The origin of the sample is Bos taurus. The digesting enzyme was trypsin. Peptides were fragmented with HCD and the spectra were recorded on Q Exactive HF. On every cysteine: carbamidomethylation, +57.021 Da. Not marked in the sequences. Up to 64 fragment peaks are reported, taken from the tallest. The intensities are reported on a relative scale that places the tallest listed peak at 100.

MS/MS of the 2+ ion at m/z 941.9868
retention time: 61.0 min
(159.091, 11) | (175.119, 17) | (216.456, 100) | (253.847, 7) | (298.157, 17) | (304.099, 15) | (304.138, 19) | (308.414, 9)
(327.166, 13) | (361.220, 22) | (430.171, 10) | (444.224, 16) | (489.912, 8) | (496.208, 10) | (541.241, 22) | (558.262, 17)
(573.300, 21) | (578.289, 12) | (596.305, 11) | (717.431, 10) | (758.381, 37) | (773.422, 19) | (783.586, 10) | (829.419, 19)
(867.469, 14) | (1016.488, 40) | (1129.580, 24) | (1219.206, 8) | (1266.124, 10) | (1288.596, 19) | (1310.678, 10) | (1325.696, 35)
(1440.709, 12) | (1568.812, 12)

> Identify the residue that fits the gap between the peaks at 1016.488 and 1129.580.
The two peaks differ by 113.092; this matches leucine or isoleucine (L/I), residue mass 113.084.

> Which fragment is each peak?
175.119,y1 +R
361.220,y3 +SV
573.300,y5 +PD
773.422,y7 +SL
1016.488,y10 +GAD
1129.580,y11 +L
1325.696,y13 +PV
1568.812,y15 +EN
444.224,b3 +KWE
558.262,b4 +N
867.469,b7 +PVL
1310.678,b12
298.157,b2-NH3
541.241,b4-NH3
430.171,internal WEN
159.091,W immonium

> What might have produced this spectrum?
KWENPVLGADSLPDSVR (0.99)

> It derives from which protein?
LIM domain and actin binding 1 (LIMA1, A0A3Q1MSV9), residues 75 to 91.